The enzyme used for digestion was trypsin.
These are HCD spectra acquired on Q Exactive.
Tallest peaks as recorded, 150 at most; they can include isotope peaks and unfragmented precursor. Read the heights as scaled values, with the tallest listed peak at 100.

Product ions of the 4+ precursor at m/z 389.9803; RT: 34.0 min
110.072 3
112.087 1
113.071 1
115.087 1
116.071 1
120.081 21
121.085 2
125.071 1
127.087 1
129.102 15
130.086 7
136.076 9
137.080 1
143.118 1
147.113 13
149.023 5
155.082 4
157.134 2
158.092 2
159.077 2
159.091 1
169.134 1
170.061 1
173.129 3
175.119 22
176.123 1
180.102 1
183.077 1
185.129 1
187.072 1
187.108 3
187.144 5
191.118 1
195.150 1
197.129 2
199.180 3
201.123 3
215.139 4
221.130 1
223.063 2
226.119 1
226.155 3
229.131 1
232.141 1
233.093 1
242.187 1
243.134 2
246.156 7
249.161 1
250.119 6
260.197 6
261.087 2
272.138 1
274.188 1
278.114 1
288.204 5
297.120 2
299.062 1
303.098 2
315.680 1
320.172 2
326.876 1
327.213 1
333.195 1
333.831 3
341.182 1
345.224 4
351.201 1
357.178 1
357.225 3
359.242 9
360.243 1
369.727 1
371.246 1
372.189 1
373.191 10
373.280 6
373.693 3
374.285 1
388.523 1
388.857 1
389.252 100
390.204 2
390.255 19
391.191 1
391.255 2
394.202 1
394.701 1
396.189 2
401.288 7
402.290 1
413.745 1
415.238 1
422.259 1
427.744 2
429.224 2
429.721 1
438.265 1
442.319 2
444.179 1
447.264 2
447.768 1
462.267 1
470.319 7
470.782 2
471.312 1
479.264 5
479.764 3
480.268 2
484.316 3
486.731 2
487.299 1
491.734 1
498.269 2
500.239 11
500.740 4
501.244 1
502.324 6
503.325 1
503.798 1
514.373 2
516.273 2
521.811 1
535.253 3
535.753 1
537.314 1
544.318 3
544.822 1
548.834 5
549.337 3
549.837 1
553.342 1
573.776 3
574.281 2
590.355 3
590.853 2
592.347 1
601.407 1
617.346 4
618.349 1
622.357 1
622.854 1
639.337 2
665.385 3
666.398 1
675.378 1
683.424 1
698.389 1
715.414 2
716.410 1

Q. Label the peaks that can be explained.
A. {"175.119": "y1", "246.156": "y2", "359.242": "y3", "487.299": "y4", "715.414": "y6", "422.259": "y7++", "470.782": "y8++", "357.225": "b3", "617.346": "b5", "479.264": "b8++", "158.092": "y1-NH3", "229.131": "y2-NH3", "698.389": "y6-NH3", "413.745": "y7-NH3++", "462.267": "y8-NH3++", "120.081": "b2-NH3++", "341.182": "PKD internal", "357.178": "DIQ internal", "373.191": "M[Oxidation]PK internal", "112.087": "imm. R-NH3", "176.123": "y1 M+1", "360.243": "y3 M+1", "479.764": "b8++ M+1", "480.268": "b8++ M+2", "618.349": "b5 M+1"}

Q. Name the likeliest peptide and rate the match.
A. RVTIM[Oxidation]PKDIQLAR
Estimated confidence: confident

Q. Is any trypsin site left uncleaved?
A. Yes, 2: after R1 and K7.

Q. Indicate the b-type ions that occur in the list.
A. b3, b5 and b8.

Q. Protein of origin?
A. Histone H3.3 (H3-3A, P84243, Homo sapiens), residues 117 to 129; it is shared, with other genes numbering 10.

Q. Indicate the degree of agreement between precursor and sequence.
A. With a calculated m/z of 389.9790, the error comes to +3.4 ppm.